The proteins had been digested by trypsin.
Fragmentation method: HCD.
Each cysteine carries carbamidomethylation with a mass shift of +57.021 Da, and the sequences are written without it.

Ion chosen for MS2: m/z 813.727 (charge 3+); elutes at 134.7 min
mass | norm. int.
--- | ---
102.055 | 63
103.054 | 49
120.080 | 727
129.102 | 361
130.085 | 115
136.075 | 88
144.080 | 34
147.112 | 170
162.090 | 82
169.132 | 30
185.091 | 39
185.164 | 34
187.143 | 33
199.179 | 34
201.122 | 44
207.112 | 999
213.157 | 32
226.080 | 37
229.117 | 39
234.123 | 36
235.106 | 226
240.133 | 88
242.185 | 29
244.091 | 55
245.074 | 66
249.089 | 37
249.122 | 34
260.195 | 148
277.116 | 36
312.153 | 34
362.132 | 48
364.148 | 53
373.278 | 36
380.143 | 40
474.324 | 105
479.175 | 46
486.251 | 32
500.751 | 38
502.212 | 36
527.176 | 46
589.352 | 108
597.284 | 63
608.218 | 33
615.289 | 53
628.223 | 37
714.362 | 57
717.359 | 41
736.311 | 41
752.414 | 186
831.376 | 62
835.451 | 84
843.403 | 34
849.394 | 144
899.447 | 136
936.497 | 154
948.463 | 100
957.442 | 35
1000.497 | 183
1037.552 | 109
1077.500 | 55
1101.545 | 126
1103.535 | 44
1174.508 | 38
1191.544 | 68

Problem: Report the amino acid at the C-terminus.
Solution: Lysine, written K.

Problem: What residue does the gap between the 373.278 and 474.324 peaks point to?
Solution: Measured gap 101.046 versus residue mass 101.048: a match to threonine (T).

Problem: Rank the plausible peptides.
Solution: SFEDEKLVENFTTM[Oxidation]YDTILK, 99%

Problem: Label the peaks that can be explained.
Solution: 102.055: E immonium, 120.080: F immonium, 129.102: y1-H2O+, 130.085: y1-NH3+, 136.075: Y immonium, 147.112: y1+, 185.164: LV-CO internal, 187.143: y3++, 201.122: VE-CO internal, 207.112: a2+, 213.157: LV internal, 226.080: EN-H2O internal, 229.117: VE internal, 235.106: b2+, 242.185: y2-H2O+, 244.091: EN internal, 245.074: ED internal, 249.089: TM[Oxidation] internal, 249.122: FT internal, 260.195: y2+, 277.116: FE internal, 362.132: YDT-H2O internal, 364.148: b3+, 373.278: y3+, 380.143: YDT internal, 474.324: y4+, 479.175: b4+, 486.251: DEKL internal, 500.751: y8++, 502.212: EDEK internal, 527.176: TM[Oxidation]YD internal, 589.352: y5+, 608.218: b5+, 736.311: b6+, 752.414: y6+, 831.376: b7-H2O+, 835.451: y7-CH4SO+, 849.394: b7+, 899.447: y7+, 936.497: y8-CH4SO+, 948.463: b8+, 1000.497: y8+, 1037.552: y9-CH4SO+, 1077.500: b9+, 1101.545: y9+, 1174.508: b10-NH3+, 1191.544: b10+

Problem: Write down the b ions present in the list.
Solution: b2, b3, b4, b5, b6, b7, b8, b9 and b10.